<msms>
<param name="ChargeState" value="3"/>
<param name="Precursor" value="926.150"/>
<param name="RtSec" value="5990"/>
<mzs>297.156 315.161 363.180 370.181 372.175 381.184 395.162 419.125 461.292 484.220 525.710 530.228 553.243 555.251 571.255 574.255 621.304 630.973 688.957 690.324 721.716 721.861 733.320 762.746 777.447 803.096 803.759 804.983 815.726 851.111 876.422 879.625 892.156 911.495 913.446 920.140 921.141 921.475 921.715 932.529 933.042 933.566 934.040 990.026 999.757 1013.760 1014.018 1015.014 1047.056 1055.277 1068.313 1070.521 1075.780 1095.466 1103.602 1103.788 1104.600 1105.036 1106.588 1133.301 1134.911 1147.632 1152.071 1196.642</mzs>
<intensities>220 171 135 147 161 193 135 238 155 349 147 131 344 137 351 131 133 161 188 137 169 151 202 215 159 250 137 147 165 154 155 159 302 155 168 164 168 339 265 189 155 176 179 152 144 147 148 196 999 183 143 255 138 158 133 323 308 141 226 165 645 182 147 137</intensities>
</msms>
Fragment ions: b3 = 370.18; b4 = 484.22; b5-18 = 553.24; b5 = 571.26; y13(2+) = 777.45; y21(3+) = 803.10; p-18(3+) = 920.14; y16(2+) = 932.53; y17(2+) = 990.03; y18(2+) = 1047.06; y19(2+) = 1103.60
Candidates:
* C[Pyro-carbamidomethyl]IINSINDPNVFVMDHLLLLEPVK	low
Neutral mass: 2775.428 Da

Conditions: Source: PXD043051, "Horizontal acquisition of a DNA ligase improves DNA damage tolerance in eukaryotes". Species of origin: Adineta vaga. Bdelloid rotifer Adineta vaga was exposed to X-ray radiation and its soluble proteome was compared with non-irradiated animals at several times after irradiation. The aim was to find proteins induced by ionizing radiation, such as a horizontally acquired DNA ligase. Experimental condition: material: whole animal soluble protein extract. The digesting enzyme was trypsin. Measurements were performed with timsTOF Pro as the instrument.